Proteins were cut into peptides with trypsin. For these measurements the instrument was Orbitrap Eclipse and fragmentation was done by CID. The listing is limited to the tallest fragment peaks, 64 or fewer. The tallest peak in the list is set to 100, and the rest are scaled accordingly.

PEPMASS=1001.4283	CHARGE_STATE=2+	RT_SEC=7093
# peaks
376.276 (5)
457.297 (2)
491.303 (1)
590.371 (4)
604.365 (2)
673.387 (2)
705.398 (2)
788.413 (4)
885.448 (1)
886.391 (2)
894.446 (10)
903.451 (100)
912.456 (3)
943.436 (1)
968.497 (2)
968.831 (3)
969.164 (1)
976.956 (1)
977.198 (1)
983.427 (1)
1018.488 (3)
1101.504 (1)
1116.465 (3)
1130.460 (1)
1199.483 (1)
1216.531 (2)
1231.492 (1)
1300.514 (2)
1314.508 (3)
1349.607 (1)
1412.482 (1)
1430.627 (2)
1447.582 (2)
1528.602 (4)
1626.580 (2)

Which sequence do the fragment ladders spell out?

Since the precursor at m/z 1001.4283 has charge 2+, its neutral mass is 2000.842 Da.

y series, reading in from the C-terminus, initial value water plus a proton (19.018):
y1 376.276: +357.258 = K(+229.16)
y2 491.303: +115.027 = D
y3 590.371: +99.068 = V
y4 705.398: +115.027 = D
y? 1116.465: +411.067 = a gap (residues unknown)
y? 1231.492: +115.027 = D
Going from the last y ion to the whole peptide (MH+): 770.36 = a gap (residues unknown)

b ladder, starting at 1.007 for a proton, read from the N-terminus:
b2 457.297: +456.290 = a gap consistent with A + R, or L/I + N, or Q + V, after taking off the terminal +229.16
b3 604.365: +147.068 = F
b? 886.391: +282.026 = a gap (residues unknown)
b? 1130.460: +244.069 = a gap consistent with D + E, or M(+15.99) + P
b? 1412.482: +282.022 = a gap (residues unknown)
b? 1626.580: +214.098 = a gap consistent with D + V
Whole peptide (MH+, less water) minus the last b ion: 357.26 = K(+229.16)

Across the two ladders, b 604.365 to the complement of y 1231.492: 167.00 = S(+79.97)
Across the two ladders, b 1130.460 to the complement of y 705.398: 167.00 = S(+79.97)

Putting the steps together: [456.290 Da]FS[Phospho]D[244.069 Da]S[Phospho]DVDK[TMT6plex]. This is not a full sequence.

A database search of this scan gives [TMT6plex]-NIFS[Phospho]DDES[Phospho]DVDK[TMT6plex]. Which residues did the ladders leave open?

The gap of 456.290 is [TMT6plex]-NI, calculated 456.290.
The gap of 244.069 is DE, calculated 244.070.
The peptide's calculated mass is 2000.842 Da.

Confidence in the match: confident
Interpreted peaks:
376.276 → y1
1528.602 → b11-H3PO4
590.371 → y3
788.413 → b5-H3PO4
1116.465 → y7
1018.488 → y7-H3PO4
1314.508 → b9-H3PO4
1626.580 → b11
886.391 → b5
604.365 → b3
673.387 → b4-H3PO4
457.297 → b2
1447.582 → y10-H3PO4
705.398 → y4
1300.514 → y9-H3PO4
1199.483 → b8-H3PO4
983.427 → y6-H2O
491.303 → y2
1231.492 → y8
1412.482 → b9
1130.460 → b7